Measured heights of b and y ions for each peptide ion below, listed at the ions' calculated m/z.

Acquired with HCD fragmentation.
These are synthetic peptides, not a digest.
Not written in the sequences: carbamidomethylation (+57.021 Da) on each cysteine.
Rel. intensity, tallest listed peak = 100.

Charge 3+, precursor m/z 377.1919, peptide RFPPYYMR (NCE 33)
175.119 (25%) [y(1)], 201.118 (7%) [b(3)^2]
304.177 (100%) [b(2)], 306.159 (11%) [y(2)]
401.230 (5%) [b(3)], 469.223 (29%) [y(3)]
632.286 (11%) [y(4)], 661.346 (2%) [b(5)]
729.339 (6%) [y(5)]

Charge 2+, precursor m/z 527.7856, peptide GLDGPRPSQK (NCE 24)
147.113 (15%) [y(1)], 171.113 (8%) [b(2)]
385.219 (100%) [y(7)^2], 442.733 (15%) [y(8)^2]
459.256 (8%) [y(4)], 596.315 (8%) [b(6)]
884.458 (15%) [y(8)], 908.458 (23%) [b(9)]

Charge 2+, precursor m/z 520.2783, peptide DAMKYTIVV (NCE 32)
118.086 (82%) [y(1)], 187.071 (12%) [b(2)]
217.155 (84%) [y(2)], 318.112 (11%) [b(3)]
355.663 (3%) [b(6)^2], 446.207 (18%) [b(4)]
609.270 (27%) [b(5)], 710.318 (100%) [b(6)]
722.445 (5%) [y(6)], 823.402 (89%) [b(7)]
853.485 (2%) [y(7)], 922.470 (14%) [b(8)]

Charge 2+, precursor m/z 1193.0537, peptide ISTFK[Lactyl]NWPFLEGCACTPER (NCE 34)
175.119 (100%) [y(1)], 201.123 (20%) [b(2)]
401.214 (68%) [y(3)], 449.239 (27%) [b(4)]
502.262 (25%) [y(4)], 1736.752 (94%) [y(14)]

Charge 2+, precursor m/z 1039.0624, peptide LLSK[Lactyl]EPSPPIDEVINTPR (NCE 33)
175.119 (5%) [y(1)], 227.175 (9%) [b(2)]
272.172 (7%) [y(2)], 314.207 (2%) [b(3)]
373.219 (3%) [y(3)], 487.262 (5%) [y(4)]
514.324 (4%) [b(4)], 577.314 (1%) [y(10)^2]
600.346 (6%) [y(5)], 625.841 (29%) [y(11)^2]
643.366 (6%) [b(5)], 669.357 (1%) [y(12)^2]
699.415 (4%) [y(6)], 717.883 (2%) [y(13)^2]
827.451 (1%) [b(7)], 828.457 (15%) [y(7)]
925.978 (1%) [y(16)^2], 943.484 (6%) [y(8)]
1056.568 (3%) [y(9)], 1153.621 (9%) [y(10)]
1250.674 (34%) [y(11)], 1337.706 (7%) [y(12)]
1434.759 (100%) [y(13)], 1563.801 (9%) [y(14)]
1590.863 (1%) [b(14)], 1763.917 (1%) [y(15)]
1850.949 (1%) [y(16)]

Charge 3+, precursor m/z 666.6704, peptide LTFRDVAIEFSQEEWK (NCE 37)
147.113 (10%) [y(1)], 215.139 (8%) [b(2)]
317.171 (1%) [b(5)^2], 333.192 (29%) [y(2)]
366.706 (2%) [b(6)^2], 462.235 (9%) [y(3)]
518.309 (1%) [b(4)], 591.277 (12%) [y(4)]
633.336 (16%) [b(5)], 719.336 (8%) [y(5)]
732.404 (16%) [b(6)], 803.441 (100%) [b(7)]
806.368 (29%) [y(6)], 916.525 (27%) [b(8)]
953.436 (24%) [y(7)], 1045.568 (35%) [b(9)]
1082.479 (12%) [y(8)], 1195.563 (2%) [y(9)]

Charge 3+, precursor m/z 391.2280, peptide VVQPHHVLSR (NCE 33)
175.119 (16%) [y(1)], 199.144 (13%) [b(2)]
262.151 (12%) [y(2)], 306.185 (32%) [y(5)^2]
374.714 (62%) [y(6)^2], 375.235 (37%) [y(3)]
423.241 (39%) [y(7)^2], 474.303 (55%) [y(4)]
611.362 (100%) [y(5)], 748.421 (44%) [y(6)]
845.474 (38%) [y(7)]

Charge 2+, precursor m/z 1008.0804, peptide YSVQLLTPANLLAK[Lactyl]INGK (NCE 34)
147.113 (3%) [y(1)], 204.134 (10%) [y(2)]
251.103 (24%) [b(2)], 318.177 (28%) [y(3)]
350.171 (7%) [b(3)], 431.261 (21%) [y(4)]
478.230 (24%) [b(4)], 591.314 (15%) [b(5)]
605.861 (2%) [y(11)^2], 631.377 (38%) [y(5)]
702.414 (38%) [y(6)], 704.398 (4%) [b(6)]
805.445 (3%) [b(7)], 815.499 (21%) [y(7)]
928.583 (8%) [y(8)], 1042.625 (9%) [y(9)]
1113.663 (5%) [y(10)], 1200.662 (1%) [b(11)]
1210.715 (100%) [y(11)], 1311.763 (46%) [y(12)]
1313.746 (13%) [b(12)], 1424.847 (25%) [y(13)]
1537.931 (11%) [y(14)], 1665.990 (1%) [y(15)]

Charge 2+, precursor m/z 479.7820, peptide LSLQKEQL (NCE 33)
132.102 (92%) [y(1)], 201.123 (95%) [b(2)]
260.160 (8%) [y(2)], 379.724 (10%) [y(6)^2]
414.235 (46%) [b(7)^2], 442.266 (13%) [b(4)]
517.298 (100%) [y(4)], 645.357 (44%) [y(5)]
699.404 (15%) [b(6)], 758.441 (36%) [y(6)]
827.462 (51%) [b(7)], 845.473 (56%) [y(7)]

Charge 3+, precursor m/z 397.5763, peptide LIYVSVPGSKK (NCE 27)
147.113 (3%) [y(1)], 227.175 (22%) [b(2)]
258.661 (75%) [y(5)^2], 275.208 (3%) [y(2)]
308.195 (1%) [y(6)^2], 351.711 (2%) [y(7)^2]
362.240 (3%) [y(3)], 390.239 (11%) [b(3)]
401.245 (8%) [y(8)^2], 419.261 (14%) [y(4)]
482.777 (16%) [y(9)^2], 489.307 (5%) [b(4)]
516.314 (100%) [y(5)], 539.319 (4%) [y(10)^2]
576.339 (5%) [b(5)], 615.382 (5%) [y(6)]
702.414 (48%) [y(7)], 801.483 (9%) [y(8)]

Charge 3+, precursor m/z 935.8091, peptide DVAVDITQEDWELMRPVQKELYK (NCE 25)
215.103 (42%) [b(2)], 286.140 (100%) [b(3)]
385.208 (21%) [b(4)], 500.235 (16%) [b(5)]
613.319 (11%) [b(6)], 860.466 (11%) [y(13)^2]
982.501 (21%) [y(15)^2], 1046.530 (26%) [y(16)^2]
1097.054 (68%) [y(17)^2], 1153.596 (26%) [y(18)^2]
1211.110 (100%) [y(19)^2], 1260.644 (26%) [y(20)^2]
1296.162 (26%) [y(21)^2]

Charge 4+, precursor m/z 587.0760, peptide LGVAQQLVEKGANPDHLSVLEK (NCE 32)
147.113 (44%) [y(1)], 171.113 (77%) [b(2)]
270.181 (36%) [b(3)], 276.155 (20%) [y(2)]
341.218 (19%) [b(4)], 389.239 (20%) [y(3)]
413.245 (33%) [y(7)^2], 427.226 (4%) [y(12)^3]
469.925 (5%) [y(13)^3], 488.308 (8%) [y(4)]
519.285 (45%) [y(9)^2], 545.962 (6%) [y(15)^3]
575.340 (33%) [y(5)], 583.656 (6%) [y(16)^3]
597.336 (11%) [b(6)], 626.342 (18%) [y(17)^3]
640.336 (30%) [y(12)^2], 669.029 (19%) [y(18)^3]
688.424 (30%) [y(6)], 692.708 (100%) [y(19)^3]
704.383 (38%) [y(13)^2], 710.420 (6%) [b(7)]
725.730 (17%) [y(20)^3], 733.730 (7%) [b(21)^3]
744.738 (48%) [y(21)^3], 760.907 (10%) [b(15)^2]
768.904 (43%) [y(14)^2], 818.439 (77%) [y(15)^2]
825.483 (32%) [y(7)], 829.436 (5%) [b(16)^2]
874.981 (67%) [y(16)^2], 939.010 (57%) [y(17)^2]
940.510 (18%) [y(8)], 1003.039 (11%) [y(18)^2]
1037.563 (40%) [y(9)], 1038.558 (38%) [y(19)^2]
1151.605 (11%) [y(10)], 1222.643 (4%) [y(11)]
1279.664 (12%) [y(12)], 1536.802 (4%) [y(14)]